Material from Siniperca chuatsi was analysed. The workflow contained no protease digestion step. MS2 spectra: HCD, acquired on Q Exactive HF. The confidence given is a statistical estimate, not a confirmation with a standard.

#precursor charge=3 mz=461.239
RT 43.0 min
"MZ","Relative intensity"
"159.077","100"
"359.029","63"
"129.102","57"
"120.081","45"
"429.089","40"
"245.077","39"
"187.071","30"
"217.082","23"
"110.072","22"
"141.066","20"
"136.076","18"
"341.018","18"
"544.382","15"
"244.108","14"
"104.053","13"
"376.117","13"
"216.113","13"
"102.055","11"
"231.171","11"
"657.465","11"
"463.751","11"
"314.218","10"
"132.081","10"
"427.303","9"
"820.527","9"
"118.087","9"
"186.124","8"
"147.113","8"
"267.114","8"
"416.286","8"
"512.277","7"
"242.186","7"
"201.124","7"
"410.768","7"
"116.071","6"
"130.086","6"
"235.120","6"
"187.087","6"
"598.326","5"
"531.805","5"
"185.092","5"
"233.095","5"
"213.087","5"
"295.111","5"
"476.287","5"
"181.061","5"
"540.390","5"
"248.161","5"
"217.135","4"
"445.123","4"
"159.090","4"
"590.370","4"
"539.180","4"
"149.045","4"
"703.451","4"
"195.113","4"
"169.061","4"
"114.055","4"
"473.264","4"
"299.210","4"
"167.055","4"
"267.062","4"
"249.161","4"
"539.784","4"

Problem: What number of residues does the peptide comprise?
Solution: Length: 12 residues.

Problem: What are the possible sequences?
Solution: DADEMYLKGKLV
Confidence: very strong

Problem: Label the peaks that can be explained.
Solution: 118.087 is y1, 231.171 is y2, 416.286 is y4, 544.382 is y5, 657.465 is y6, 820.527 is y7, 410.768 is y7++, 476.287 is y8++, 598.326 is y10++, 187.071 is b2, 531.805 is y9-H2O++, 169.061 is b2-H2O, 159.077 is a2, 299.210 is int(LKG), 314.218 is int(KGK), 376.117 is int(DEM), 427.303 is int(LKGK), 539.180 is int(DEMY), 102.055 is imm(E), 104.053 is imm(M), 136.076 is imm(Y)

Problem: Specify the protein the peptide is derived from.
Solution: Fast skeletal muscle myosin heavy chain isoform 2 (G0YU49), residues 42 to 53 (shared; other genes: 4).